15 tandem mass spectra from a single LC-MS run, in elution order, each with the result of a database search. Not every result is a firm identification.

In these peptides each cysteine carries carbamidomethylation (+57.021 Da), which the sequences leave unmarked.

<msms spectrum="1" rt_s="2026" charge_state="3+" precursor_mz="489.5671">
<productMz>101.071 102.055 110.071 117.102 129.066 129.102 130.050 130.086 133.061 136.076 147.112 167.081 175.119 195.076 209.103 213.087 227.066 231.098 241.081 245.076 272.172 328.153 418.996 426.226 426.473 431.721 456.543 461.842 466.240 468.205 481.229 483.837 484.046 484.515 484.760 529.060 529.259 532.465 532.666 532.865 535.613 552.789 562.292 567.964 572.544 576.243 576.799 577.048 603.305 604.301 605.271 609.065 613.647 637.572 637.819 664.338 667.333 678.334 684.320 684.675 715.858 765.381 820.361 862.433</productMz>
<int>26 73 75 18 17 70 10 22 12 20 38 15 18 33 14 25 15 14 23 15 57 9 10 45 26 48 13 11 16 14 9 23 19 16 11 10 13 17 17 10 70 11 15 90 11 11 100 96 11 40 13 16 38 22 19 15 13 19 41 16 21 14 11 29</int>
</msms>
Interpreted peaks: 147.112 -> y1 +K; 664.338 -> y6; 765.381 -> y7 +T; 862.433 -> y8 +P; 431.721 -> y8^2; 604.301 -> y11^2 +HAH; 684.320 -> y12^2 +C; 456.543 -> y12^3; 468.205 -> b4; 605.271 -> b5 +H; 129.102 -> y1-H2O; 130.086 -> y1-NH3; 102.055 -> E immonium; 110.071 -> H immonium
Sequence: VCHAHPTMSEAVK
Confidence: confident
Lower-ranked matches: none in contention
Modifications: only the fixed ones | Bonds covered: 7 of 12 | Observed mass: 1465.679 Da

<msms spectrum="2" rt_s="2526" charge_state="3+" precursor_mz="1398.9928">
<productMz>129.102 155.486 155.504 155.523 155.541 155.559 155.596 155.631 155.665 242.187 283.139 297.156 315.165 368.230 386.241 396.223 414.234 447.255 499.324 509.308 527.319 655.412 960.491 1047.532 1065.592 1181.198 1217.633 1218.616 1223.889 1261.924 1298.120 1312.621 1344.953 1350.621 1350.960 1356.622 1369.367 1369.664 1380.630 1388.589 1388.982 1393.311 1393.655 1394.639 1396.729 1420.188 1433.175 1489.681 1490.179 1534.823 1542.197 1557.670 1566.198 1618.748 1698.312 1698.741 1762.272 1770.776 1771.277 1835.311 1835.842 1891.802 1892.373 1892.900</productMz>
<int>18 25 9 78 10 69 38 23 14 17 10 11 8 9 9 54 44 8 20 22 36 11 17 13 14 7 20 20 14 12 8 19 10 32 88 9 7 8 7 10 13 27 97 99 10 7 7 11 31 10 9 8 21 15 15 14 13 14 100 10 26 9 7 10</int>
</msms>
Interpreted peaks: 447.255 -> y4; 960.491 -> y8; 1217.633 -> y10 +EK; 1770.776 -> y29^2; 315.165 -> b4; 414.234 -> b5 +V; 527.319 -> b6 +I; 655.412 -> b7 +K; 1065.592 -> b11; 1489.681 -> b26^2; 129.102 -> y1-H2O; 1762.272 -> y29-NH3^2; 297.156 -> b4-H2O; 396.223 -> b5-H2O; 509.308 -> b6-H2O; 386.241 -> a5; 499.324 -> a6; 1393.311 -> parent-NH3^3; 1393.655 -> parent-NH3^3 M+1; 1490.179 -> b26^2 M+1
Sequence: GGLSVIKPPTDEQQQRPQEEEEEEEDEKPQCKGKDK
Confidence: possible
Lower-ranked matches: none in contention
Observed mass: 4193.957 Da

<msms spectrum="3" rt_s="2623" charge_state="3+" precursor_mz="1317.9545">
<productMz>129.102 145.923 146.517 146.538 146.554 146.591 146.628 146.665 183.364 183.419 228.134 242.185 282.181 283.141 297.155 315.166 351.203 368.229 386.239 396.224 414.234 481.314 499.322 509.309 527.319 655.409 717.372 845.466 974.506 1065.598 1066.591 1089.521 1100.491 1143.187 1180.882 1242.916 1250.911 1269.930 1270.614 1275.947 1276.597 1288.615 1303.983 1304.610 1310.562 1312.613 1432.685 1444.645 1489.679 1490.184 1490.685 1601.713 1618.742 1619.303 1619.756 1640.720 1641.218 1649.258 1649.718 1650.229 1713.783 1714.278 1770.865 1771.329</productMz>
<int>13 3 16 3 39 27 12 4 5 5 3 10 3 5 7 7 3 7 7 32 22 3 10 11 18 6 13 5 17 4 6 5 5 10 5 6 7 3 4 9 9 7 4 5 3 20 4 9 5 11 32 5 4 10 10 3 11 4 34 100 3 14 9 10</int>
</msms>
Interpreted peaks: 717.372 -> y6; 845.466 -> y7 +K; 974.506 -> y8 +E; 228.134 -> b3 +GGL; 315.166 -> b4 +S; 414.234 -> b5 +V; 527.319 -> b6 +I; 655.409 -> b7 +K; 1065.598 -> b11; 1489.679 -> b26^2; 129.102 -> y1-H2O; 1640.720 -> y27-NH3^2; 297.155 -> b4-H2O; 396.224 -> b5-H2O; 509.309 -> b6-H2O; 386.239 -> a5; 499.322 -> a6; 1490.184 -> b26^2 M+1; 1490.685 -> b26^2 M+2; 1641.218 -> y27-NH3^2 M+1
Sequence: GGLSVIKPPTDEQQQRPQEEEEEEEDEKPQCKGK
Confidence: probable
Lower-ranked matches: none in contention
Modifications: only the fixed ones | Bonds covered: 9 of 33 | Observed mass: 3950.842 Da

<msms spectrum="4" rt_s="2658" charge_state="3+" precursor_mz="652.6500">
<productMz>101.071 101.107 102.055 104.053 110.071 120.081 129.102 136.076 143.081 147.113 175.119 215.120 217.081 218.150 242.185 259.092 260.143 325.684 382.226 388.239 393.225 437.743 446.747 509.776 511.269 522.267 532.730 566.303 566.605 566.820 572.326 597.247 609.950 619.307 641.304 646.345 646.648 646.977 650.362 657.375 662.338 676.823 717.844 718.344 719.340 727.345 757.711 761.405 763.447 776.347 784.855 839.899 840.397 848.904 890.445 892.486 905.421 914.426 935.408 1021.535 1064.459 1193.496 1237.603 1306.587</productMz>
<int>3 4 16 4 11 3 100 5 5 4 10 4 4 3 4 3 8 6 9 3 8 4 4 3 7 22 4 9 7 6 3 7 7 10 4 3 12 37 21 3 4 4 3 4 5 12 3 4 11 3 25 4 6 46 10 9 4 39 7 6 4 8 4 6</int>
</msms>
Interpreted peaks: 175.119 -> y1 +R; 393.225 -> y3 +AF; 522.267 -> y4 +E; 650.362 -> y5 +K; 325.684 -> y5^2; 763.447 -> y6 +L; 382.226 -> y6^2; 892.486 -> y7 +E; 446.747 -> y7^2; 1021.535 -> y8 +E; 511.269 -> y8^2; 1237.603 -> y10 +SE; 619.307 -> y10^2; 676.823 -> y11^2 +D; 727.345 -> y12^2 +T; 784.855 -> y13^2 +D; 848.904 -> y14^2 +K; 914.426 -> y15^2 +M; 609.950 -> y15^3; 260.143 -> b2 +KM; 388.239 -> b3 +K; 719.340 -> b6 +DTD; 935.408 -> b8 +SE; 1064.459 -> b9 +E; 532.730 -> b9^2; 1193.496 -> b10 +E; 597.247 -> b10^2; 1306.587 -> b11 +L; 717.844 -> b12^2 +K; 437.743 -> y7-H2O^2; 718.344 -> y12-H2O^2; 776.347 -> y13-NH3^2; 839.899 -> y14-H2O^2; 840.397 -> y14-NH3^2; 905.421 -> y15-H2O^2; 101.107 -> a1; 646.648 -> parent-H2O^3; 646.977 -> parent-NH3^3; 217.081 -> int. DT; 242.185 -> int. LK; 259.092 -> int. EE; 102.055 -> E immonium; 104.053 -> M immonium; 120.081 -> F immonium
Sequence: KMKDTDSEEELKEAFR
Confidence: confident
Lower-ranked matches: none in contention
Modifications: none | Bonds covered: 13 of 15 | Observed mass: 1954.928 Da

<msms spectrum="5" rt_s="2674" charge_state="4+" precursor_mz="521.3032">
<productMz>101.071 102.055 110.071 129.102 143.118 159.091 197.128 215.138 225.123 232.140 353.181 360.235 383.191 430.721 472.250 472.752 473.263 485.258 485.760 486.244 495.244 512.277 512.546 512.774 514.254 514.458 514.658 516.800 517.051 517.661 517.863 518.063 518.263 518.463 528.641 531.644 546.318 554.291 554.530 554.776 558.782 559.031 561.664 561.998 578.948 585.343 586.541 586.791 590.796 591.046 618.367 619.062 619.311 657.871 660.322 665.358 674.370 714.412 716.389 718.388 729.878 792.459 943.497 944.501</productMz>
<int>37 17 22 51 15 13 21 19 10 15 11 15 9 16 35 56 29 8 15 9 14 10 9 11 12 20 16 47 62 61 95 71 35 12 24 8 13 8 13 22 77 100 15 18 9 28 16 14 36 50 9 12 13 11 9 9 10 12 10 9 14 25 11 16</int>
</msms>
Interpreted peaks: 716.389 -> y7; 657.871 -> y12^2; 714.412 -> y13^2 +I; 792.459 -> y15^2 +GV; 528.641 -> y15^3; 561.664 -> y16^3 +V; 585.343 -> y17^3 +A; 618.367 -> y18^3 +V; 129.102 -> y1-H2O; 383.191 -> b4-NH3; 101.071 -> a1; 516.800 -> parent-H2O^4; 517.051 -> parent-NH3^4; 102.055 -> E immonium; 561.998 -> y16^3 M+1
Sequence: QTVAVGVIKNVEKKDPTGAK
Confidence: probable
Lower-ranked matches: none in contention
Modifications: none | Bonds covered: 7 of 19 | Observed mass: 2081.184 Da

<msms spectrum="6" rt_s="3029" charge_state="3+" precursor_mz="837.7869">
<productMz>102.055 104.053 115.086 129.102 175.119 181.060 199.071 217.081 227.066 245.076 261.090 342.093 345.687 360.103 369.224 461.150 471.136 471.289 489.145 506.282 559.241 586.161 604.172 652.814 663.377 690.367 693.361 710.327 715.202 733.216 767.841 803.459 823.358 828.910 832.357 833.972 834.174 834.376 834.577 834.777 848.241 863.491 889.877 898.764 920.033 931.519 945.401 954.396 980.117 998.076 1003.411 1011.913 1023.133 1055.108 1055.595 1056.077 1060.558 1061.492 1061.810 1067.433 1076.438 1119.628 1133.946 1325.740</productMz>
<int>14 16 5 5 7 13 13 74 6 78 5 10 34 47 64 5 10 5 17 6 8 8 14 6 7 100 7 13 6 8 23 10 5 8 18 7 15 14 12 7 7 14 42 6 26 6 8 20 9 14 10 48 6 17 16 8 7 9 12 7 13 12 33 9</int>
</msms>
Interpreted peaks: 471.289 -> y4; 1325.740 -> y11; 663.377 -> y11^2; 863.491 -> y15^2; 920.033 -> y16^2 +L; 998.076 -> y18^2 +GV; 1055.108 -> y19^2 +N; 1119.628 -> y20^2 +E; 129.102 -> y1-H2O; 1060.558 -> b20-H2O^2; 115.086 -> a2; 102.055 -> E immonium; 104.053 -> M immonium
Sequence: AAMENGVLTVTVPKEEDKKPQVK
Confidence: probable
Lower-ranked matches: none in contention
Modifications: none | Bonds covered: 7 of 22 | Observed mass: 2510.339 Da

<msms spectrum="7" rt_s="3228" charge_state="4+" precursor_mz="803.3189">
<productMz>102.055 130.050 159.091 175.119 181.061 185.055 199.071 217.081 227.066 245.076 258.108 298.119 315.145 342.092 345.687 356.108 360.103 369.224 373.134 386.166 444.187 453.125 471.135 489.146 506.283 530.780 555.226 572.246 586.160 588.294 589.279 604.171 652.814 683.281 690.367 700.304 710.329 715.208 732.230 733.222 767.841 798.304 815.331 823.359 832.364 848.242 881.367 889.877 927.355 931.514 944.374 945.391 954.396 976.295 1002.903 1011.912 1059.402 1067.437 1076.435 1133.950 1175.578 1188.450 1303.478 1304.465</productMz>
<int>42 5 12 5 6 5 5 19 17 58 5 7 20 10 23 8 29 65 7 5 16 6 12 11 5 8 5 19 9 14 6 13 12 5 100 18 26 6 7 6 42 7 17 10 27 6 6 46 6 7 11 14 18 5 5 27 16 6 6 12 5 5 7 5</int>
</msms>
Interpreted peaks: 175.119 -> y1 +R; 369.224 -> y3 +PP; 506.283 -> y4 +H; 690.367 -> y6 +PS; 345.687 -> y6^2; 931.514 -> y8 +QI; 530.780 -> y9^2 +E; 1175.578 -> y10 +D; 588.294 -> y10^2; 652.814 -> y11^2 +E; 710.329 -> y12^2 +D; 767.841 -> y13^2 +D; 832.364 -> y14^2 +E; 889.877 -> y15^2 +D; 954.396 -> y16^2 +E; 1011.912 -> y17^2 +D; 1076.435 -> y18^2 +E; 1133.950 -> y19^2 +D; 315.145 -> b2 +WQ; 444.187 -> b3 +E; 572.246 -> b4 +Q; 700.304 -> b5 +Q; 815.331 -> b6 +D; 944.374 -> b7 +E; 1059.402 -> b8 +D; 1188.450 -> b9 +E; 1303.478 -> b10 +D; 823.359 -> y14-H2O^2; 881.367 -> y15-NH3^2; 945.391 -> y16-H2O^2; 1002.903 -> y17-H2O^2; 1067.437 -> y18-H2O^2; 298.119 -> b2-NH3; 683.281 -> b5-NH3; 798.304 -> b6-NH3; 927.355 -> b7-NH3; 217.081 -> int. DE-CO; 227.066 -> int. DE-H2O; 245.076 -> int. DE; 258.108 -> int. QE; 342.092 -> int. DED-H2O; 360.103 -> int. DED; 373.134 -> int. QDE; 386.166 -> int. QEQ; 489.146 -> int. DEDE; 102.055 -> E immonium; 159.091 -> W immonium
Sequence: WQEQQDEDEDEDEDDEDEQIPSHPPR
Confidence: confident
Lower-ranked matches: none in contention
Modifications: none | Bonds covered: 21 of 25 | Observed mass: 3209.246 Da

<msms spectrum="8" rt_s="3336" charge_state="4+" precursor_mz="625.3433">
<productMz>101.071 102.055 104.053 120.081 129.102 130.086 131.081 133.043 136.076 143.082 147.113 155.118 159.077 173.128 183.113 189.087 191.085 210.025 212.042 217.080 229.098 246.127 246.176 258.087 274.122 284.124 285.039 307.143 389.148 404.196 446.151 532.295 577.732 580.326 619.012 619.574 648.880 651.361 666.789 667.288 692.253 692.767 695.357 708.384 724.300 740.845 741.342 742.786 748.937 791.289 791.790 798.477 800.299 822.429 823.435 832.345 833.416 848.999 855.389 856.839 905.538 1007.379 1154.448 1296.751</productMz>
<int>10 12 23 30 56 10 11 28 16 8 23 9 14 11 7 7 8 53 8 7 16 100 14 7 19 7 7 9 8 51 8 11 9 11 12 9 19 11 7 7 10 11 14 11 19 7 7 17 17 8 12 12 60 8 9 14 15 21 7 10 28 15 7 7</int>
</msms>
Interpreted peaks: 147.113 -> y1 +K; 1296.751 -> y11; 648.880 -> y11^2; 748.937 -> y13^2 +TV; 798.477 -> y14^2 +V; 848.999 -> y15^2 +T; 905.538 -> y16^2 +L; 159.077 -> b2 +AS; 129.102 -> y1-H2O; 130.086 -> y1-NH3; 131.081 -> a2; 102.055 -> E immonium; 104.053 -> M immonium
Sequence: ASMENGVLTVTVPKEEVKKPDVK
Confidence: probable
Lower-ranked matches: none in contention
Modifications: none | Bonds covered: 7 of 22 | Observed mass: 2497.344 Da

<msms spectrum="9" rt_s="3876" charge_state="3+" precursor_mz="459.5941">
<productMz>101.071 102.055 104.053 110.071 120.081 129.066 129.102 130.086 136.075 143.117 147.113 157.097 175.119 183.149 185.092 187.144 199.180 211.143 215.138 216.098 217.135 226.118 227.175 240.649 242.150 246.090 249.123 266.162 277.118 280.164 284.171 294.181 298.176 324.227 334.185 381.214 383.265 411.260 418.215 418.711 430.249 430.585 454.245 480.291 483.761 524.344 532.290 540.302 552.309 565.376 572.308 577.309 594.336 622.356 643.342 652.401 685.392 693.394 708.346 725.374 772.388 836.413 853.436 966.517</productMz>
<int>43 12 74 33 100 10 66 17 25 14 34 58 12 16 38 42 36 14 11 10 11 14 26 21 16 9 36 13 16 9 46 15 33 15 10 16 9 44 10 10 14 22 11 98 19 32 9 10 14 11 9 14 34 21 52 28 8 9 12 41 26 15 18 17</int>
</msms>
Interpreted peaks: 147.113 -> y1 +K; 284.171 -> y2 +H; 480.291 -> y4 +PV; 240.649 -> y4^2; 594.336 -> y5 +N; 725.374 -> y6 +M; 853.436 -> y7 +Q; 966.517 -> y8 +L; 483.761 -> y8^2; 540.302 -> y9^2 +L; 430.585 -> y11^3 +PL; 185.092 -> b2 +SP; 298.176 -> b3 +L; 411.260 -> b4 +L; 524.344 -> b5 +L; 652.401 -> b6 +Q; 129.102 -> y1-H2O; 130.086 -> y1-NH3; 266.162 -> y2-H2O; 577.309 -> y5-NH3; 708.346 -> y6-NH3; 836.413 -> y7-NH3; 418.711 -> y7-NH3^2; 280.164 -> b3-H2O; 157.097 -> a2; 383.265 -> a4; 183.149 -> int. PL-CO; 199.180 -> int. LL-CO; 211.143 -> int. PL; 227.175 -> int. LL; 242.150 -> int. LQ; 246.090 -> int. MN; 324.227 -> int. PLL; 334.185 -> int. PVH; 101.071 -> Q immonium; 104.053 -> M immonium; 110.071 -> H immonium
Sequence: SPLLLQMNPVHK
Confidence: confident
Lower-ranked matches: none in contention
Modifications: none | Bonds covered: 10 of 11 | Observed mass: 1375.760 Da

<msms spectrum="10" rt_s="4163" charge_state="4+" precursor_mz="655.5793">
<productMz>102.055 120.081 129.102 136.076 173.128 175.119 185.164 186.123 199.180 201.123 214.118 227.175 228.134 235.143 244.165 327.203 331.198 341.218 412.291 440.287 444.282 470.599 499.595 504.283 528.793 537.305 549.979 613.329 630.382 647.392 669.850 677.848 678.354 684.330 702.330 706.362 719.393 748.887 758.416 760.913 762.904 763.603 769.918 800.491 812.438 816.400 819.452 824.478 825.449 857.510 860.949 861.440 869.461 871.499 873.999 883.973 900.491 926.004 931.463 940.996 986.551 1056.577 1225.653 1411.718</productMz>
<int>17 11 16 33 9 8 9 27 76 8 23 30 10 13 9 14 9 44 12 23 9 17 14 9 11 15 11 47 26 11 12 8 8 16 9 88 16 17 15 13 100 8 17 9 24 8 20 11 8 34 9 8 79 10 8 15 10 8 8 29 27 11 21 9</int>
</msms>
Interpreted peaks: 175.119 -> y1 +R; 1056.577 -> y9; 528.793 -> y9^2; 748.887 -> y13^2; 499.595 -> y13^3; 235.143 -> a2; 102.055 -> E immonium; 136.076 -> Y immonium
Sequence: VYPLDAVYDSPEDVPEDVKANKR
Confidence: possible
Lower-ranked matches: none in contention
Observed mass: 2618.288 Da

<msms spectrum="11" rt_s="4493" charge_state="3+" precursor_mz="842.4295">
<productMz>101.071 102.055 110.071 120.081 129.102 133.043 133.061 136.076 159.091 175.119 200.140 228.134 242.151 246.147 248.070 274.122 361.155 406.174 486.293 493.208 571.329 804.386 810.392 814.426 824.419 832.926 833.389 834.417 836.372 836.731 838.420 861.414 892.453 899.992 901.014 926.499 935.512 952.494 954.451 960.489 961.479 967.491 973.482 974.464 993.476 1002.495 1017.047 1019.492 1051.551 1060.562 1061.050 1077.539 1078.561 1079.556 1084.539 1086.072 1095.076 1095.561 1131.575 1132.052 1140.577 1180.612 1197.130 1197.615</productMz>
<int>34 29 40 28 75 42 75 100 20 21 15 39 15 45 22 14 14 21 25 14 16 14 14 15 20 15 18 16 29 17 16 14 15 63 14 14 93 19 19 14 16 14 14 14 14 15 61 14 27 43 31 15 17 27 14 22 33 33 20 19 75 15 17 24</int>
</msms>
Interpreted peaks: 133.061 -> y1 +N; 246.147 -> y2 +L; 406.174 -> y3 +C; 493.208 -> y4 +S; 129.102 -> b2^2 +KK; 571.329 -> b10^2; 899.992 -> b16^2; 935.512 -> b17^2 +A; 1017.047 -> b18^2 +Y; 1060.562 -> b19^2 +S; 1140.577 -> b20^2 +C; 1197.130 -> b21^2 +L; 228.134 -> y2-H2O; 926.499 -> b17-H2O^2; 1051.551 -> b19-H2O^2; 1131.575 -> b20-H2O^2; 1132.052 -> b20-NH3^2; 200.140 -> int. KA; 248.070 -> int. SC; 274.122 -> int. CL; 361.155 -> int. SCL; 102.055 -> E immonium; 133.043 -> C(cam) immonium; 136.076 -> Y immonium
Sequence: KKLDLTAEELSEEKALAYSCLN
Confidence: probable
Lower-ranked matches: none in contention
Modifications: only the fixed ones | Bonds covered: 8 of 21 | Observed mass: 2524.267 Da

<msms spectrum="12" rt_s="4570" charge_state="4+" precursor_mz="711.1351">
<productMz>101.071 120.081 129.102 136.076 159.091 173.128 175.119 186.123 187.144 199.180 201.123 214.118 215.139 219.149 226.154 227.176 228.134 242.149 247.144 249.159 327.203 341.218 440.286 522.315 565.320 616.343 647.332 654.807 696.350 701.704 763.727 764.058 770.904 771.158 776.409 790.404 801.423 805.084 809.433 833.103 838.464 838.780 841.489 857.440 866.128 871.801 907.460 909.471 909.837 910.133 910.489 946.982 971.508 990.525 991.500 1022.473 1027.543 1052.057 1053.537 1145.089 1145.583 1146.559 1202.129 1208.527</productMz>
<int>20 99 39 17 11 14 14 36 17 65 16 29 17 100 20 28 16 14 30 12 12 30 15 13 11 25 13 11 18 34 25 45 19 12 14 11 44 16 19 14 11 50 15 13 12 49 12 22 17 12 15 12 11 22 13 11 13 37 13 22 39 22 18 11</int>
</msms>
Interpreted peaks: 175.119 -> y1 +R; 522.315 -> y4 +PIH; 946.982 -> y16^2; 1052.057 -> y18^2 +PI; 701.704 -> y18^3; 1145.089 -> y20^2 +GE; 763.727 -> y20^3; 801.423 -> y21^3 +I; 227.176 -> b2 +II; 341.218 -> b3 +N; 440.286 -> b4 +V; 199.180 -> a2; 327.203 -> int. INV; 136.076 -> Y immonium; 764.058 -> y20^3 M+1; 1145.583 -> y20^2 M+1
Sequence: IINVIGEPIDAKGEINTEHYLPIHR
Confidence: probable
Lower-ranked matches: none in contention
Modifications: none | Bonds covered: 8 of 24 | Observed mass: 2840.511 Da

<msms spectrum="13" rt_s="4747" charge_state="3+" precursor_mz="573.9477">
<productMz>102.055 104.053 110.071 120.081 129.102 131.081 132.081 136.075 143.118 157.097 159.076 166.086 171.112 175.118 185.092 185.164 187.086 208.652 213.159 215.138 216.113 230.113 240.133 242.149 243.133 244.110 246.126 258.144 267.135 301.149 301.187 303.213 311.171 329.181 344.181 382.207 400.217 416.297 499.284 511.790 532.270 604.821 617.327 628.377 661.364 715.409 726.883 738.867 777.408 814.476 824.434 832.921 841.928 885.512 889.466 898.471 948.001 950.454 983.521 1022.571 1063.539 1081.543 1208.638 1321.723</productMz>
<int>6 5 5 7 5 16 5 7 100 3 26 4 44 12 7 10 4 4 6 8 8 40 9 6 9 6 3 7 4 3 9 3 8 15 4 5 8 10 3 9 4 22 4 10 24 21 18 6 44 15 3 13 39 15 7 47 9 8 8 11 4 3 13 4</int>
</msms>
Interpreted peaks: 175.118 -> y1 +R; 303.213 -> y2 +K; 950.454 -> y8; 1063.539 -> y9 +L; 532.270 -> y9^2; 617.327 -> y11^2 +GL; 738.867 -> y13^2 +DQ; 244.110 -> b2 +GW; 216.113 -> a2; 102.055 -> E immonium; 104.053 -> M immonium
Sequence: GWDQGLLGMCLGEKR
Confidence: probable
Lower-ranked matches: none in contention
Modifications: only the fixed ones | Bonds covered: 6 of 14 | Observed mass: 1718.821 Da
Probable co-eluting peptide: AVSAAVLETMIGEHAVSPDLKR, 4+, precursor 574.31. Ions: 171.112 -> b2; 258.144 -> b3; 329.181 -> b4; 400.217 -> b5; 416.297 -> y3; 499.284 -> b6; 628.377 -> y5; 715.409 -> y6; 814.476 -> y7; 885.512 -> y8; 1022.571 -> y9; 1208.638 -> y11; 1321.723 -> y12

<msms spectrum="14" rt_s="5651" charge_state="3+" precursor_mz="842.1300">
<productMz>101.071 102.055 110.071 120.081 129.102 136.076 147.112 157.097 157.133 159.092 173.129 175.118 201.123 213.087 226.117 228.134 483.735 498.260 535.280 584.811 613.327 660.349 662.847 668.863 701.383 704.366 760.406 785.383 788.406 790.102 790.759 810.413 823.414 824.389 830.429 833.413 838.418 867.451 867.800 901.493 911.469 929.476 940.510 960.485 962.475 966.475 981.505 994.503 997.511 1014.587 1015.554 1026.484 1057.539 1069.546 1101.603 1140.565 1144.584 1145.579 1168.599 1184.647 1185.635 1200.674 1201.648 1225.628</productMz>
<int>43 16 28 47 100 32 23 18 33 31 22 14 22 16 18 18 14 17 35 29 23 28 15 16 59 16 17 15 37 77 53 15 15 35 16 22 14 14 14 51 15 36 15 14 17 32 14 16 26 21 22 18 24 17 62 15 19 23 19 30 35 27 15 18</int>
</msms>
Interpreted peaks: 147.112 -> y1 +K; 660.349 -> y6; 788.406 -> y7 +Q; 901.493 -> y8 +L; 1014.587 -> y9 +L; 1101.603 -> y10 +S; 1200.674 -> y11 +V; 1184.647 -> y22^2; 790.102 -> y22^3; 157.097 -> b2 +GV; 1225.628 -> b12; 613.327 -> b12^2; 662.847 -> b13^2 +V; 201.123 -> y2-NH3; 129.102 -> a2; 101.071 -> Q immonium; 102.055 -> E immonium; 110.071 -> H immonium; 136.076 -> Y immonium
Sequence: GVPDLSKLTNAEVVSLLQYHAAAK
Confidence: probable
Lower-ranked matches: none in contention
Modifications: none | Bonds covered: 9 of 23 | Observed mass: 2523.368 Da

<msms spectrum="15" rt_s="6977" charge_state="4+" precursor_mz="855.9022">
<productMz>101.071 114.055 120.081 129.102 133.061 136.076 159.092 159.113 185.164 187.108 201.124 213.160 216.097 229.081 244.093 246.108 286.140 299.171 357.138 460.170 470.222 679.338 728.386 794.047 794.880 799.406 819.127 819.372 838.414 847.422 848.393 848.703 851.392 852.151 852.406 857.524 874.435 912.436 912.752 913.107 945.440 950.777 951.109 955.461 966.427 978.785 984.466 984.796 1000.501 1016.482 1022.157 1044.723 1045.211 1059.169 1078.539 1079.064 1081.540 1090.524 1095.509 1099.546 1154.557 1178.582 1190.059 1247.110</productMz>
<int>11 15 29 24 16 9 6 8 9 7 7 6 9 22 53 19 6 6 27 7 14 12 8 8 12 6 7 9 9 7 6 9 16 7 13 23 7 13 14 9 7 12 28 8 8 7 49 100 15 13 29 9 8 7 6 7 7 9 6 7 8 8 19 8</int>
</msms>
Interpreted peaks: 679.338 -> y6; 851.392 -> y8 +GD; 966.427 -> y9 +D; 852.406 -> y15^2; 1016.482 -> y18^2 +KEA; 1154.557 -> y20^2 +EF; 1190.059 -> y21^2 +A; 912.436 -> y24^3 +DQI; 950.777 -> y25^3 +D; 984.466 -> y26^3 +T; 1022.157 -> y27^3 +L; 114.055 -> b1 +(ac)-A; 229.081 -> b2 +D; 357.138 -> b3 +Q; 470.222 -> b4 +L; 129.102 -> y1-H2O; 1095.509 -> b10-H2O; 460.170 -> int. TDDQ; 101.071 -> Q immonium; 120.081 -> F immonium; 951.109 -> y25^3 M+1; 984.796 -> y26^3 M+1
Sequence: (ac)-ADQLTDDQIAEFKEAFSLFDKDGDGCITTK
Confidence: probable
Lower-ranked matches: none in contention
Modifications: acetylation on the N-terminus | Bonds covered: 13 of 29 | Observed mass: 3419.580 Da

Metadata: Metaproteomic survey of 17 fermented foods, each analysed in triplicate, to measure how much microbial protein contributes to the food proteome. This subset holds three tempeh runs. Sample details: material: tempeh; extract: SDS lysate, S-Trap tryptic peptides. Digestion: trypsin. Fragmentation by HCD; spectra measured on Orbitrap Exploris 480.